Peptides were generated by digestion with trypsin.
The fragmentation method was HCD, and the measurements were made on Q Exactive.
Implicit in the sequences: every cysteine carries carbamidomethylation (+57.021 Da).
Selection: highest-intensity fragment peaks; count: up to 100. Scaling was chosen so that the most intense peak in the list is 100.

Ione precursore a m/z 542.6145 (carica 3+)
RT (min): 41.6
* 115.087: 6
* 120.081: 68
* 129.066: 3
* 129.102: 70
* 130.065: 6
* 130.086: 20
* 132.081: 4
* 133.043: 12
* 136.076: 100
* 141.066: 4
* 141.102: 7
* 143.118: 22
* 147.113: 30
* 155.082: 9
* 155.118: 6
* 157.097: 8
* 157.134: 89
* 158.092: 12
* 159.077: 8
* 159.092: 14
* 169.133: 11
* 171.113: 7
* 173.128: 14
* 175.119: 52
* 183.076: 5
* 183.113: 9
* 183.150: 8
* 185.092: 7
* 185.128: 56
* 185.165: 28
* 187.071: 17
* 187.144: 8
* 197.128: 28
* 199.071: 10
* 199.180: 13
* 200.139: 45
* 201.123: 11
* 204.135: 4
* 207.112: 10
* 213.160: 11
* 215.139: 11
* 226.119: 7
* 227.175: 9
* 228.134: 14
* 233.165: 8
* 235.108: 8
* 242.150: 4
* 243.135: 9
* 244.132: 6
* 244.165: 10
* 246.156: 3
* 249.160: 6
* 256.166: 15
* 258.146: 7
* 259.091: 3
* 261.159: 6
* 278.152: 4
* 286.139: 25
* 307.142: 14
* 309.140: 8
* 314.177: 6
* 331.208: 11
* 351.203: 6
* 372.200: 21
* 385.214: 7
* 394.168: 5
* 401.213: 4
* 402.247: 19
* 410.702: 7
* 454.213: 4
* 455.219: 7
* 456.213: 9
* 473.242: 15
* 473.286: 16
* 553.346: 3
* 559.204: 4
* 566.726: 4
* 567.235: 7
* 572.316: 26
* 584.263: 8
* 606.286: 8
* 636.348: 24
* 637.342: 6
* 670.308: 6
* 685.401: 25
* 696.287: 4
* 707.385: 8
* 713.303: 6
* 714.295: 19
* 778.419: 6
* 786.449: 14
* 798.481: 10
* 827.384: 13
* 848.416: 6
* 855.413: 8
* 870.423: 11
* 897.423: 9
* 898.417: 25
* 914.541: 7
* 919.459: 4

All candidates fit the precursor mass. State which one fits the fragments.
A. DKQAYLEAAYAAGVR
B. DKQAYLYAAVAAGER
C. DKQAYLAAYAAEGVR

DKQAYLEAAYAAGVR (A). Per candidate, the matched b and y ions number 11 for A, 3 for B and 4 for C.

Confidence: 0.99
Matched peaks:
136.076  Imm-Y
175.119  y1
636.348  y6
402.247  y4
473.286  y5
228.134  int. AGV
158.092  y1-17
331.208  y3
707.385  y7
606.286  b5
226.119  b2-18
385.214  y4-17
314.177  y3-17
848.416  b7
778.419  y8
244.132  b2
919.459  b8